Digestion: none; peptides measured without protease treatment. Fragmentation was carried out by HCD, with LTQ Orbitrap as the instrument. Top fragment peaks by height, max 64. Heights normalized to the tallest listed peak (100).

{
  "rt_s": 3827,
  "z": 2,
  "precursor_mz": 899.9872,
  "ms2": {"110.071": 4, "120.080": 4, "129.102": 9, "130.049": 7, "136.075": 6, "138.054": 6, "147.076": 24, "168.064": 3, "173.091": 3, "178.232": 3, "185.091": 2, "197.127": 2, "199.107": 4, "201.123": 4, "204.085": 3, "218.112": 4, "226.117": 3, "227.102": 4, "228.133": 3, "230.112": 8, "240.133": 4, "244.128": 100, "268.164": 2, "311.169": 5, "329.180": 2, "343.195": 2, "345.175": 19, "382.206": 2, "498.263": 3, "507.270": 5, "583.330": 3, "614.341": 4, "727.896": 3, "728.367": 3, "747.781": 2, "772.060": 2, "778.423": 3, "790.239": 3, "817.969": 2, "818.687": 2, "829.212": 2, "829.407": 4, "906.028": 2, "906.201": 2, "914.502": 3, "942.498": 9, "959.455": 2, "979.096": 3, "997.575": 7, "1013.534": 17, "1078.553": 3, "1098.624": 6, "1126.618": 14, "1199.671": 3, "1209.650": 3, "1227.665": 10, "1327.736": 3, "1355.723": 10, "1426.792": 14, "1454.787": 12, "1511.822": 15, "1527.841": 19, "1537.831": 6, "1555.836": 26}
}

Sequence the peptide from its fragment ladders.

The precursor ion at m/z 899.9872 carries charge 2+, so its neutral mass is 1797.960 Da.

From the C-terminus, the y series, with water plus one proton (19.018) as its origin:
y1 147.076: +128.058 = Q
y2 244.128: +97.052 = P
y3 345.175: +101.047 = T
Step from the final y ion to the whole peptide (MH+): 1453.79 = an unassigned stretch

Reading from the N-terminal end, the b series starts at a proton (1.007):
b2 201.123: +200.116 = a gap (could be L/I + S, or T + V, in either order)
b3 329.180: +128.057 = Q
b 728.367: +399.187 = an unassigned stretch
b 829.407: +101.040 = T
b 942.498: +113.091 = L/I
b 1013.534: +71.036 = A
b 1126.618: +113.084 = L/I
b 1227.665: +101.047 = T
b 1355.723: +128.058 = Q
b 1454.787: +99.064 = V
b 1555.836: +101.049 = T
Between the last b ion and the whole peptide (MH+ - H2O): 225.12 = a gap (could be P + Q, in either order)

Reading, N- to C-terminus: [200.116 Da]Q[399.187 Da]TLALTQVTPQ (unresolved stretches are given as masses). Each L may be isoleucine.

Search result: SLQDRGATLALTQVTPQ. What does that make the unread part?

The gap of 200.116 is SL, calculated 200.116.
The gap of 399.187 is DRGA, calculated 399.187.
Its calculated mass is 1797.958 Da, and the precursor gives 1797.960.

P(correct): 0.99
Fragment annotation:
244.128,y2
1555.836,b15
147.076,y1
345.175,y3
1527.841,a15
1013.534,b10
1126.618,b11
1426.792,a14
1454.787,b14
1355.723,b13
1227.665,b12
942.498,b9
230.112,internal TQ
130.049,y1-17
1098.624,a11
1537.831,b15-18
507.270,b10^2
311.169,b3-18
829.407,b8
227.102,y2-17
614.341,b12^2
201.123,b2
199.107,internal TP
1209.650,b12-18
173.091,internal AT
1199.671,a12
914.502,a9
778.423,b15^2
226.117,y2-18
498.263,b10-18^2
727.896,b14^2
728.367,b7
228.133,internal QV
1327.736,a13
329.180,b3
343.195,internal LTQ